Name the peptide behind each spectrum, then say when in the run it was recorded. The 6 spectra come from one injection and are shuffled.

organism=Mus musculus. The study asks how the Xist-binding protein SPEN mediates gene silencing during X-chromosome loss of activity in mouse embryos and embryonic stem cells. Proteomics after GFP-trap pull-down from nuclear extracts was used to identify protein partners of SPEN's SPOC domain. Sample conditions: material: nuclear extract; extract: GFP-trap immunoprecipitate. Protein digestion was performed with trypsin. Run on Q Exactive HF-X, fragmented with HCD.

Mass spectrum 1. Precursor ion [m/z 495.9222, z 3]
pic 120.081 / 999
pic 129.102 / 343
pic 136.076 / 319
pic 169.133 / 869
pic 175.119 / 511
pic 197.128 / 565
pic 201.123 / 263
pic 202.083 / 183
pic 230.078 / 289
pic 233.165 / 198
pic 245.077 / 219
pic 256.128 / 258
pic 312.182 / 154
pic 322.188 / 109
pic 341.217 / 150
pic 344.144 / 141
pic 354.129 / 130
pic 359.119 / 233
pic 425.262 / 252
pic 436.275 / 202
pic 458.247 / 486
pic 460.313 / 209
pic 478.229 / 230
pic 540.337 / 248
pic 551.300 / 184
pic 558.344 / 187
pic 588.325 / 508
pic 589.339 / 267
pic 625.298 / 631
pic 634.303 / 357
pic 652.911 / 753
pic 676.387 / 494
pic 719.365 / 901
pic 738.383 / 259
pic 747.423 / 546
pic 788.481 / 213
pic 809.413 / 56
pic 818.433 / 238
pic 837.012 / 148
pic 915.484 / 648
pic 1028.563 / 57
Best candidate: NDEVLPVMYIHR (secure)
Fragment assignments:
| m/z | ion |
|---|---|
| 175.119 | y1+ |
| 425.262 | y3+ |
| 588.325 | y4+ |
| 719.365 | y5+ |
| 818.433 | y6+ |
| 915.484 | y7+ |
| 458.247 | y7++ |
| 1028.563 | y8+ |
| 230.078 | b2+ |
| 359.119 | b3+ |
| 202.083 | a2+ |
| 344.144 | internal-DEV |
| 136.076 | immonium Y |
Probable co-eluting peptide: KYDAFLASESLIK (3+), giving y4+ 460.313, b4+ 478.229, b5+ 625.298, y6+ 676.387, b6+ 738.383, y7+ 747.423, b7+ 809.413
Recorded at 58.9 min

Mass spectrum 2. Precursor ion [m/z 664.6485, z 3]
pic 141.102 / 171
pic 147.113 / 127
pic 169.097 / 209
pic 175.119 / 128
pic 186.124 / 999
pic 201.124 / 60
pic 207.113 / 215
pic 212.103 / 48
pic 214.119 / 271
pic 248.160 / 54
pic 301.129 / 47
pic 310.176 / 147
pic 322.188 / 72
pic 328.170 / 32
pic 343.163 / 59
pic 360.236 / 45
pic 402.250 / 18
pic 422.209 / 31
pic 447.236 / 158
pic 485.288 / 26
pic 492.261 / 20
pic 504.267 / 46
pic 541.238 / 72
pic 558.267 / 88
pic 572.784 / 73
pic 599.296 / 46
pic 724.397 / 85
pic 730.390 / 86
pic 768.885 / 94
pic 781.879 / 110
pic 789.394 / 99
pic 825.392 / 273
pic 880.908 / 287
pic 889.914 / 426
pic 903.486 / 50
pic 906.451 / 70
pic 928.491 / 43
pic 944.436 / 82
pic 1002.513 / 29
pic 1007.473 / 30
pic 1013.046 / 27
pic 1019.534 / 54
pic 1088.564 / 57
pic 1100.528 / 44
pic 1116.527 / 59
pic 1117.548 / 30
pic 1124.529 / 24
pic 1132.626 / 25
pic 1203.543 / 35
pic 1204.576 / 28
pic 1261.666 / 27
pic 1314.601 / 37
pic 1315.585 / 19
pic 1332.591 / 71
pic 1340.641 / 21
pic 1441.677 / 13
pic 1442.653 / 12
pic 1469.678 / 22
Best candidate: NVESGEDELTSRLDHYK (secure)
Fragment assignments:
| m/z | ion |
|---|---|
| 147.113 | y1+ |
| 310.176 | y2+ |
| 447.236 | y3+ |
| 1019.534 | y8+ |
| 1261.666 | y10+ |
| 781.879 | y13++ |
| 825.392 | y14++ |
| 889.914 | y15++ |
| 214.119 | b2+ |
| 343.163 | b3+ |
| 1002.513 | y8-NH3+ |
| 880.908 | y15-H2O++ |
| 186.124 | a2+ |
| 301.129 | internal-HY |
Recorded at 44.4 min

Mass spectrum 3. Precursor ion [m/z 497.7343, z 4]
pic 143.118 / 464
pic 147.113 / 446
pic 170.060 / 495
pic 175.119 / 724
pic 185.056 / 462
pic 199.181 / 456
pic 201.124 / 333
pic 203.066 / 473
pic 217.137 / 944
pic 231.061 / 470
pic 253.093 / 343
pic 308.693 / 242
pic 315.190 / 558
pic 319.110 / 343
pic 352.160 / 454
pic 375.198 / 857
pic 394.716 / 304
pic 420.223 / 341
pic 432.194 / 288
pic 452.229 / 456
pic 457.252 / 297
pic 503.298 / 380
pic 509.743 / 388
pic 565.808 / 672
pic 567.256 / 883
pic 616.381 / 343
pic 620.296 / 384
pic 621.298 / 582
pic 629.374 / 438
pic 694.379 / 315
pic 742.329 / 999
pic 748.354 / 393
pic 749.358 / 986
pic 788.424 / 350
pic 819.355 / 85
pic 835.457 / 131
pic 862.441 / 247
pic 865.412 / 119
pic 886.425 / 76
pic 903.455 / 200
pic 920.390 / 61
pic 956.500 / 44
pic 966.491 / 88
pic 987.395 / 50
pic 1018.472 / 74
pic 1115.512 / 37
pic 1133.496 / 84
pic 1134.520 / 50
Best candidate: VDHFWGLDDDGDLKGGNK (secure)
Fragment assignments:
| m/z | ion |
|---|---|
| 147.113 | y1+ |
| 375.198 | y4+ |
| 503.298 | y5+ |
| 616.381 | y6+ |
| 308.693 | y6++ |
| 788.424 | y8+ |
| 394.716 | y8++ |
| 903.455 | y9+ |
| 452.229 | y9++ |
| 1018.472 | y10+ |
| 509.743 | y10++ |
| 1133.496 | y11+ |
| 567.256 | y11++ |
| 352.160 | b3+ |
| 742.329 | b6+ |
| 886.425 | y9-NH3+ |
Recorded at 51.0 min

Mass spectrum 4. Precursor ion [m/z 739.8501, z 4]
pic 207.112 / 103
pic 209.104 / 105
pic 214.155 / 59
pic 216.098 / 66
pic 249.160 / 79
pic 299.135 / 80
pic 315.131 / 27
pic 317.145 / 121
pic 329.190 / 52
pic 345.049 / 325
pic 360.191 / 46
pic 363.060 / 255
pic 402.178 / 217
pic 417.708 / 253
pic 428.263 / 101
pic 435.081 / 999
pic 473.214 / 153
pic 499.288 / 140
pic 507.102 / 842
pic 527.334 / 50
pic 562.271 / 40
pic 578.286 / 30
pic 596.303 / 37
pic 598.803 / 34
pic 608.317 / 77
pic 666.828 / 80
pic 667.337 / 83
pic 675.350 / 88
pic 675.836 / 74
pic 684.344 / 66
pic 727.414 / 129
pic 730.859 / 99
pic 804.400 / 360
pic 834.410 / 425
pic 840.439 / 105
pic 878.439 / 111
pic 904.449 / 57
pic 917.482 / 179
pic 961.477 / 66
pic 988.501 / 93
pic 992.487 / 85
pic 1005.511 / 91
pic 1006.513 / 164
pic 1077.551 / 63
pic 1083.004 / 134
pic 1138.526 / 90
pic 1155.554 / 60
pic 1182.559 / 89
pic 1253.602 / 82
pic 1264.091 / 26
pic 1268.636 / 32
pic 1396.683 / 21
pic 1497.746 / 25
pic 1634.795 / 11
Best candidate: TSQIYAQDENATHTQLYTSHFELMK (secure)
Fragment assignments:
| m/z | ion |
|---|---|
| 667.337 | y5+ |
| 804.400 | y6+ |
| 992.487 | y8+ |
| 1155.554 | y9+ |
| 578.286 | y9++ |
| 1268.636 | y10+ |
| 1396.683 | y11+ |
| 1497.746 | y12+ |
| 1634.795 | y13+ |
| 1083.004 | y18++ |
| 1182.559 | y20++ |
| 1264.091 | y21++ |
| 317.145 | b3+ |
| 1138.526 | y9-NH3+ |
| 299.135 | b3-H2O+ |
Recorded at 56.0 min

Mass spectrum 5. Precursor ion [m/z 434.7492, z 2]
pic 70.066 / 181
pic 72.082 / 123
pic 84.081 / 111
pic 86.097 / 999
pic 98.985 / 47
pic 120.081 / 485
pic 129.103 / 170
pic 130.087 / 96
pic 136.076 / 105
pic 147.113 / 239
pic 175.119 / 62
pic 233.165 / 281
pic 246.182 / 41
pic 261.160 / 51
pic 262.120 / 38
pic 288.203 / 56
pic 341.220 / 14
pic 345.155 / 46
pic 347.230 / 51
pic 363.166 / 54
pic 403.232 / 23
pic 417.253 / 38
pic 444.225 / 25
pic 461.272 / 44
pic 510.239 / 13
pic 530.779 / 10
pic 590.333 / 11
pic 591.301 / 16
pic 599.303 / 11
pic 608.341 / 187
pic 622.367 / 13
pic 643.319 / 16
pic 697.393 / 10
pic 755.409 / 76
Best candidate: LFFNTVK (secure)
Fragment assignments:
| m/z | ion |
|---|---|
| 147.113 | y1+ |
| 246.182 | y2+ |
| 347.230 | y3+ |
| 461.272 | y4+ |
| 608.341 | y5+ |
| 755.409 | y6+ |
| 261.160 | b2+ |
| 129.103 | y1-H2O+ |
| 130.087 | y1-NH3+ |
| 590.333 | y5-H2O+ |
| 233.165 | a2+ |
| 262.120 | internal-FN |
| 345.155 | internal-FNT-H2O |
| 363.166 | internal-FNT |
| 510.239 | internal-FFNT |
| 72.082 | immonium V |
| 84.081 | immonium K-NH3 |
| 86.097 | immonium L/I |
| 120.081 | immonium F |
Recorded at 51.1 min

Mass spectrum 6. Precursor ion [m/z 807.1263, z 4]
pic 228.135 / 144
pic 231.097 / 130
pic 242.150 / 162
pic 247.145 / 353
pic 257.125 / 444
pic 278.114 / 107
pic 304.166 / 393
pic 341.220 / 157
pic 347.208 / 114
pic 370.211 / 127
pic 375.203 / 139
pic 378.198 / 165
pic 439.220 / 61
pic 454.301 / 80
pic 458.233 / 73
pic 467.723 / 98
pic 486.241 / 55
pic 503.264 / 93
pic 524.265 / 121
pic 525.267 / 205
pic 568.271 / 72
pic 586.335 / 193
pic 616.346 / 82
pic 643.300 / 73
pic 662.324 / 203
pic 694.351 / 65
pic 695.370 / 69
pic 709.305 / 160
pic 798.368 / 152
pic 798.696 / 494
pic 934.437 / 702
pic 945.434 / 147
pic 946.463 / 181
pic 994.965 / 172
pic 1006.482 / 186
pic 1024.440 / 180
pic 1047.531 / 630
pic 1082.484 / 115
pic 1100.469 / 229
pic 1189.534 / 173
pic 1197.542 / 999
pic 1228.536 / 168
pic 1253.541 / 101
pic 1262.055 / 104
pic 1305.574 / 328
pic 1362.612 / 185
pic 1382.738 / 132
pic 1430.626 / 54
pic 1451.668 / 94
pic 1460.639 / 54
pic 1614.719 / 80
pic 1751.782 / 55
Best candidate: FVGAQLSEPSSLEEHYDCSVLGSQHFSSGK (secure)
Fragment assignments:
| m/z | ion |
|---|---|
| 378.198 | y4+ |
| 525.267 | y5+ |
| 662.324 | y6+ |
| 934.437 | y9+ |
| 467.723 | y9++ |
| 1047.531 | y10+ |
| 524.265 | y10++ |
| 1451.668 | y14+ |
| 1614.719 | y15+ |
| 1751.782 | y16+ |
| 1197.542 | y22++ |
| 798.696 | y22+++ |
| 1262.055 | y23++ |
| 1305.574 | y24++ |
| 247.145 | b2+ |
| 304.166 | b3+ |
| 375.203 | b4+ |
| 503.264 | b5+ |
| 616.346 | b6+ |
| 945.434 | b17++ |
| 1253.541 | y23-NH3++ |
| 486.241 | b5-NH3+ |
| 347.208 | a4+ |
| 228.135 | internal-VGA |
| 242.150 | internal-QL |
| 257.125 | internal-GAQ |
| 370.211 | internal-GAQL |
Recorded at 64.6 min